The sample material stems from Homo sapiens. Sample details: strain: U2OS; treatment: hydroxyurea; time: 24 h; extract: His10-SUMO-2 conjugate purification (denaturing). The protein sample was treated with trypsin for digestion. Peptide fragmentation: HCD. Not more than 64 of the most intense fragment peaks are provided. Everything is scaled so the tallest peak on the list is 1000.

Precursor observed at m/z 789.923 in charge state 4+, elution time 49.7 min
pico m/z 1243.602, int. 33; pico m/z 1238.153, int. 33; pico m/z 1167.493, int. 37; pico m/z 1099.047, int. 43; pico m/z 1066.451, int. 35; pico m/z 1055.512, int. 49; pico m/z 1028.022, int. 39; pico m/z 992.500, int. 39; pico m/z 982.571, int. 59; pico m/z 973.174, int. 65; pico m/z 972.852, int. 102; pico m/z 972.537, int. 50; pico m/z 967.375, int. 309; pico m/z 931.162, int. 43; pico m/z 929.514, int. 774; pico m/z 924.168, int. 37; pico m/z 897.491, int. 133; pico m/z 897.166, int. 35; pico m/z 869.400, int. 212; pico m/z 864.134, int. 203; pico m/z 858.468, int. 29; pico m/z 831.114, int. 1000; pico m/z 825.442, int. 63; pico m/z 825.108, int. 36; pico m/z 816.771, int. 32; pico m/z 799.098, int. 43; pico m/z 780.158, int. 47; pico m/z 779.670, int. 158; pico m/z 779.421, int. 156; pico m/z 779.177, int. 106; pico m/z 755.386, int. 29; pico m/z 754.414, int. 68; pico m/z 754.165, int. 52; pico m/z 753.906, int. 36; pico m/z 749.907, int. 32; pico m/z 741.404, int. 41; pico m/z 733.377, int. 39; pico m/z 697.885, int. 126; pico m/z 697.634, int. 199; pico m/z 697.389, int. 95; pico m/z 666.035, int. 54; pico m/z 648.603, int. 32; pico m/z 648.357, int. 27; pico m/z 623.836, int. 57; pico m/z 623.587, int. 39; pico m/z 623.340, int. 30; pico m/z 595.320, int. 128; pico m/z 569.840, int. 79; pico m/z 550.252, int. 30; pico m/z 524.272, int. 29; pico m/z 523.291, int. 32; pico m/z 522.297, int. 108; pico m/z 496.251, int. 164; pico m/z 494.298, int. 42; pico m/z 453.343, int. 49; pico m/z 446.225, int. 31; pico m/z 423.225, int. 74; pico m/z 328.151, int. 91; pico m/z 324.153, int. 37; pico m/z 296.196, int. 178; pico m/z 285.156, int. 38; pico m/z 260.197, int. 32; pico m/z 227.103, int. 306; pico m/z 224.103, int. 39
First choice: (carb)-TPEPVVPTAPELRPSTSTDRPVTPKPTSR
Match probability: 0.90
Mods: carbamylation on the N-terminus | Elemental formula: C136H226N40O46 | Monoisotopic mass: 3155.6575 Da | Precursor neutral mass: 3155.663 Da | Order not shown by the fragments: P7-A9, P10-E11, L12-T16, S17-D19, P21-R29
Annotated peaks:
pico m/z 1243.602, int. 33 <none>; pico m/z 1238.153, int. 33 <none>; pico m/z 1167.493, int. 37 <none>; pico m/z 1099.047, int. 43 <none>; pico m/z 1066.451, int. 35 <none>; pico m/z 1055.512, int. 49 <none>; pico m/z 1028.022, int. 39 <none>; pico m/z 992.500, int. 39 <none>; pico m/z 982.571, int. 59 <y9>; pico m/z 973.174, int. 65 <none>; pico m/z 972.852, int. 102 <none>; pico m/z 972.537, int. 50 <y27^3>; pico m/z 967.375, int. 309 <none>; pico m/z 931.162, int. 43 <none>; pico m/z 929.514, int. 774 <y26^3>; pico m/z 924.168, int. 37 <none>; pico m/z 897.491, int. 133 <none>; pico m/z 897.166, int. 35 <y25^3>; pico m/z 869.400, int. 212 <none>; pico m/z 864.134, int. 203 <y24^3>; pico m/z 858.468, int. 29 <b16^2>; pico m/z 831.114, int. 1000 <y23^3>; pico m/z 825.442, int. 63 <none>; pico m/z 825.108, int. 36 <none>; pico m/z 816.771, int. 32 <none>; pico m/z 799.098, int. 43 <none>; pico m/z 780.158, int. 47 <none>; pico m/z 779.670, int. 158 <none>; pico m/z 779.421, int. 156 <none>; pico m/z 779.177, int. 106 <none>; pico m/z 755.386, int. 29 <none>; pico m/z 754.414, int. 68 <none>; pico m/z 754.165, int. 52 <none>; pico m/z 753.906, int. 36 <y28^4>; pico m/z 749.907, int. 32 <none>; pico m/z 741.404, int. 41 <y20^3>; pico m/z 733.377, int. 39 <none>; pico m/z 697.885, int. 126 <y26^4 2nd isotope>; pico m/z 697.634, int. 199 <y26^4 isotope>; pico m/z 697.389, int. 95 <y26^4>; pico m/z 666.035, int. 54 <y18^3>; pico m/z 648.603, int. 32 <none>; pico m/z 648.357, int. 27 <none>; pico m/z 623.836, int. 57 <none>; pico m/z 623.587, int. 39 <none>; pico m/z 623.340, int. 30 <none>; pico m/z 595.320, int. 128 <none>; pico m/z 569.840, int. 79 <y10^2>; pico m/z 550.252, int. 30 <none>; pico m/z 524.272, int. 29 <none>; pico m/z 523.291, int. 32 <none>; pico m/z 522.297, int. 108 <internal PEPVV>; pico m/z 496.251, int. 164 <none>; pico m/z 494.298, int. 42 <internal PVVPT>; pico m/z 453.343, int. 49 <none>; pico m/z 446.225, int. 31 <none>; pico m/z 423.225, int. 74 <internal PEPV>; pico m/z 328.151, int. 91 <none>; pico m/z 324.153, int. 37 <none>; pico m/z 296.196, int. 178 <internal PVV>; pico m/z 285.156, int. 38 <none>; pico m/z 260.197, int. 32 <none>; pico m/z 227.103, int. 306 <none>; pico m/z 224.103, int. 39 <b2-18>